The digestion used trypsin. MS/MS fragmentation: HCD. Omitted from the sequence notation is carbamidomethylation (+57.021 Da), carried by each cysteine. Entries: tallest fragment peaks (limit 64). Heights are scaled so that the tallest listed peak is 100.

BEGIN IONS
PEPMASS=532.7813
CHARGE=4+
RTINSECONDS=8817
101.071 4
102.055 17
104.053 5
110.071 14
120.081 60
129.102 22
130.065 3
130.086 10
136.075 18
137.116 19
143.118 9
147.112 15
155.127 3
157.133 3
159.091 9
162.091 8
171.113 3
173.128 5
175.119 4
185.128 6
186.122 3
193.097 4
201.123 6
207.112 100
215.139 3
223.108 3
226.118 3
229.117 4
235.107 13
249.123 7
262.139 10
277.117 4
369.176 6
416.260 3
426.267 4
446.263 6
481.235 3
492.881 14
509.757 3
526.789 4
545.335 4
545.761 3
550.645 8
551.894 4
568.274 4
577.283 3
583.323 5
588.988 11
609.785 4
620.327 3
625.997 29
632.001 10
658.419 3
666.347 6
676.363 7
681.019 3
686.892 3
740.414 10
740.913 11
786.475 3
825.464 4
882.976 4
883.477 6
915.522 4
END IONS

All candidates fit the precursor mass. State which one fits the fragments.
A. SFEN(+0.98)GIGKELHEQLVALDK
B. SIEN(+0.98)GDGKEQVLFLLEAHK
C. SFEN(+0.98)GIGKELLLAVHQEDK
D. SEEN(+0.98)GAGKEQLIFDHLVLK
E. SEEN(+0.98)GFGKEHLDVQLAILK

The answer is A.

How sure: secure, 98%
Matched peaks: a2+ = 207.112, immonium F = 120.081, y1-H2O+ = 129.102, immonium E = 102.055, y1+ = 147.112, immonium H = 110.071, b2+ = 235.107, y16+++ = 588.988, y13++ M+1 = 740.913, y17+++ = 632.001, y13++ = 740.414, y2+ = 262.139, y1-NH3+ = 130.086, int GI-CO = 143.118, y15+++ = 550.645, int FE-CO = 249.123, y4+ = 446.263, int AL = 185.128, int LD-CO = 201.123, y16++ M+1 = 883.477, y10++ = 583.323, y16++ = 882.976, y8+ = 915.522, y5+ = 545.335, int FE = 277.117, y9++ = 526.789, int LD = 229.117, immonium Q = 101.071, y15++ = 825.464, y6+ = 658.419, y7+ = 786.475, y18+++ = 681.019, int AL-CO = 157.133, int GK = 186.122, int GI = 171.113